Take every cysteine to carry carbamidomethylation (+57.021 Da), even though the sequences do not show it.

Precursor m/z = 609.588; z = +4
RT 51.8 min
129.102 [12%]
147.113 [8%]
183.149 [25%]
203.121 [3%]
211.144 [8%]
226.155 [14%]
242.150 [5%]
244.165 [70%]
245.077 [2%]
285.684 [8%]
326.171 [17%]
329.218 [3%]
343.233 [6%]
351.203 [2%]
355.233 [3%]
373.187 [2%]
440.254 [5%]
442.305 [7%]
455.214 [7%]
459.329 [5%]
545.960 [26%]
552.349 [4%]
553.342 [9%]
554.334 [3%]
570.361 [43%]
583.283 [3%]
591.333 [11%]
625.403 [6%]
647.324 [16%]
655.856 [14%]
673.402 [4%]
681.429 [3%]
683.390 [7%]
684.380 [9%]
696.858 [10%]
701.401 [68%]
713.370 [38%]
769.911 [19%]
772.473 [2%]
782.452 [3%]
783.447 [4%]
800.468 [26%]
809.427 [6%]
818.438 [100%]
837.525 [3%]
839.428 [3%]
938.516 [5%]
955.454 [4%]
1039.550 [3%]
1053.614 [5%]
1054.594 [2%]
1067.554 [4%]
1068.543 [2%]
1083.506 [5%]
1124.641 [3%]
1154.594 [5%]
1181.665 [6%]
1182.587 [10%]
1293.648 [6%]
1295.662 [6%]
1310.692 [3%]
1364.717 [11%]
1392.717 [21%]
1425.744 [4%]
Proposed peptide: KSLLQMVPLDEGASERPLQVPK, 0.99
Modified residues: none | Chemical formula: C107H183N29O33S | Organism: Homo sapiens | Order taken from the database: K1-L3, S14-E15, P17-Q19
Annotation:
y1-18: 129.102
y1: 147.113
int(PL-28): 183.149
int(PL): 211.144
y2-18: 226.155
int(LQ): 242.150
y2: 244.165
int(DE): 245.077
b5^2: 285.684
int(PLD): 326.171
b3: 329.218
y3: 343.233
b6^2: 351.203
int(LLQ): 355.233
int(LQM): 373.187
b4: 442.305
int(PLDE): 455.214
y15^3: 545.960
b5-18: 552.349
b5: 570.361
y11^2: 591.333
y12^2: 655.856
a6: 673.402
y6: 681.429
b6-18: 683.390
b6-17: 684.380
b6: 701.401
y13^2: 713.370
y14^2: 769.911
a7: 772.473
b7-18: 782.452
b7-17: 783.447
b7: 800.468
y15-18^2: 809.427
y15^2: 818.438
y7: 837.525
y9: 1053.614
y10: 1124.641
y11: 1181.665
b13-18: 1364.717
y13: 1425.744

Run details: Taxon: Homo sapiens. Fragmentation | HCD.